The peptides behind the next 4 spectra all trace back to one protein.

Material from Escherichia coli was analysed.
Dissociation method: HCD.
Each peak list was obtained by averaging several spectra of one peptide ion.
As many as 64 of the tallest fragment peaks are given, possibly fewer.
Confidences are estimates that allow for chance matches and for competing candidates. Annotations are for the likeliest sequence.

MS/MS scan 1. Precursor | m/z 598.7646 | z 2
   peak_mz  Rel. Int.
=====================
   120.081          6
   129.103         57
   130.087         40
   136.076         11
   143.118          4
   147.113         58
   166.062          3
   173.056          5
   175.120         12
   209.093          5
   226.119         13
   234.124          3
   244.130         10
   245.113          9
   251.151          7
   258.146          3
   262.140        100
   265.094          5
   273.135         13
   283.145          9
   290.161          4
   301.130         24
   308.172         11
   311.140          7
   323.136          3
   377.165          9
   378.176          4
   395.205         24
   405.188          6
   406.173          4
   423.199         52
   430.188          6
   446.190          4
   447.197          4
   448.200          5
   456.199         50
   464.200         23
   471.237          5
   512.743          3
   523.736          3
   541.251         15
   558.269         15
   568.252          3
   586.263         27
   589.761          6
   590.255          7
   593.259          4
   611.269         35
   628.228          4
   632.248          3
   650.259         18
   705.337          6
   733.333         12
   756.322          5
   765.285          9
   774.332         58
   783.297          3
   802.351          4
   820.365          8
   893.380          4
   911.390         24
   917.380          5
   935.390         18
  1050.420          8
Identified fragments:
147.113	y1 +K
262.140	y2 +N(+0.98)
377.165	y3 +D
464.200	y4 +S
611.269	y5 +F
774.332	y6 +Y
911.390	y7 +H
456.199	y7²⁺
512.743	y8²⁺ +L
541.251	y9²⁺ +G
173.056	b2 +DG
423.199	b4 +LH
586.263	b5 +Y
733.333	b6 +F
820.365	b7 +S
935.390	b8 +D
1050.420	b9 +N(+0.98)
129.103	y1-H2O
130.087	y1-NH3
244.130	y2-H2O
245.113	y2-NH3
446.190	y4-H2O
593.259	y5-H2O
756.322	y6-H2O
893.380	y7-H2O
447.197	y7-H2O²⁺
405.188	b4-H2O
568.252	b5-H2O
802.351	b7-H2O
917.380	b8-H2O
258.146	a3
395.205	a4
558.269	a5
705.337	a6
589.761	parent-H2O²⁺
590.255	parent-NH3²⁺
251.151	internal LH
273.135	internal HY-CO
283.145	internal YF-CO
301.130	internal HY
308.172	internal GLH
311.140	internal YF
448.200	internal HYF
471.237	internal GLHY
120.081	Imm-F
136.076	Imm-Y
Proposed peptide: DGLHYFSDN(+0.98)K
Probability: 0.99

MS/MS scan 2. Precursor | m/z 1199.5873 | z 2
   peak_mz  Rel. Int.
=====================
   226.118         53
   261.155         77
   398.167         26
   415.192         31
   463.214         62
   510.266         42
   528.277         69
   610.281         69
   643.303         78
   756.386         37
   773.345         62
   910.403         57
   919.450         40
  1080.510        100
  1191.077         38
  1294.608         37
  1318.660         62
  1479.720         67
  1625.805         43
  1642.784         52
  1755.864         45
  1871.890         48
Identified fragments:
261.155	y2 +NK
463.214	y4 +SD
610.281	y5 +F
773.345	y6 +Y
910.403	y7 +H
1080.510	y9 +GL
1294.608	y11 +VD
1479.720	y13 +GK
1642.784	y14 +Y
1755.864	y15 +L
415.192	b4
528.277	b5 +L
643.303	b6 +D
756.386	b7 +L
919.450	b8 +Y
1318.660	b12
398.167	b4-NH3
510.266	b5-H2O
1191.077	parent-NH3²⁺
Proposed peptide: DGNKLDLYGKVDGLHYFSDNK
Probability: 0.99

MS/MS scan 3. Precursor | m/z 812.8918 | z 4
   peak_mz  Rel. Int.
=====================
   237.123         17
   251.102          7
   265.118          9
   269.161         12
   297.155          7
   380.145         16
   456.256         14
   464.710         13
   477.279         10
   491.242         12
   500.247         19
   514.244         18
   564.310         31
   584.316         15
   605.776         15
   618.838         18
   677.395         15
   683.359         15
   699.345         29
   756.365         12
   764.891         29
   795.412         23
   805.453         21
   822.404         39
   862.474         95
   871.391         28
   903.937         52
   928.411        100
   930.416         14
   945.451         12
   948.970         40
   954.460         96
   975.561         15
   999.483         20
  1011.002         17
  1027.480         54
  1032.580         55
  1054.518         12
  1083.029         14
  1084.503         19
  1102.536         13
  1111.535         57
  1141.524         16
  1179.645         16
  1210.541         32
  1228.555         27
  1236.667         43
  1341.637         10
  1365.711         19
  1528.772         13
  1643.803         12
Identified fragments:
477.279	y4
564.310	y5 +S
677.395	y6 +I
805.453	y8 +GA
862.474	y9 +G
975.561	y10 +I
1032.580	y11 +G
1179.645	y12 +F
1236.667	y13 +G
618.838	y13²⁺
1365.711	y14 +E
683.359	y14²⁺
1528.772	y15 +Y
764.891	y15²⁺
1643.803	y16 +D
822.404	y16²⁺
903.937	y17²⁺ +Y
954.460	y18²⁺ +T
1011.002	y19²⁺ +I
1054.518	y20²⁺ +S
1083.029	y21²⁺ +G
1111.535	y22²⁺ +G
456.256	b4
584.316	b5 +Q
699.345	b6 +N(+0.98)
756.365	b7 +G
871.391	b8 +D
928.411	b9 +G
464.710	b9²⁺
1027.480	b10 +V
514.244	b10²⁺
1084.503	b11 +G
1141.524	b12 +G
1228.555	b13 +S
1341.637	b14 +I
945.451	y18-H2O²⁺
1102.536	y22-H2O²⁺
1210.541	b13-H2O
605.776	b13-H2O²⁺
999.483	a10
237.123	internal TY-CO
265.118	internal TY
380.145	internal TYD
Proposed peptide: DALRQN(+0.98)GDGVGGSITYDYEGFGIGGAISSSKR
Probability: 0.99

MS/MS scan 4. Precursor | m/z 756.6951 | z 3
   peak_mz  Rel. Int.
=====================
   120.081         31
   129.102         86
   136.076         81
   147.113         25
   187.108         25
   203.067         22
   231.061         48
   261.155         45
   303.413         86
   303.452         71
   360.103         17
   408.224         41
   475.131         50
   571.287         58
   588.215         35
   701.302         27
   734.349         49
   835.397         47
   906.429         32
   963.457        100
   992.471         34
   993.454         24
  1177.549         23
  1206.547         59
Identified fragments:
147.113	y1 +K
261.155	y2 +N
408.224	y3 +F
571.287	y4 +Y
734.349	y5 +Y
835.397	y6 +T
906.429	y7 +A
963.457	y8 +G
1177.549	y10 +DV
231.061	b2 +DD
360.103	b3 +E
475.131	b4 +D
588.215	b5 +I
701.302	b6 +L
1206.547	b10
129.102	y1-H2O
203.067	a2
120.081	Imm-F
136.076	Imm-Y
Proposed peptide: DDEDILKYVDVGATYYFNK
Probability: 0.99

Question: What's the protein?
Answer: Outer membrane porin C (ompC, P06996).

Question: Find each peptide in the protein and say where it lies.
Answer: DGNKLDLYGKVDGLHYFSDNK (28-48), DGLHYFSDNK (39-48), DALRQNGDGVGGSITYDYEGFGIGGAISSSKR (192-223), DDEDILKYVDVGATYYFNK (311-329).

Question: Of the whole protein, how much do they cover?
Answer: Of the 367 residues in the protein, the peptides cover 72, or 20%.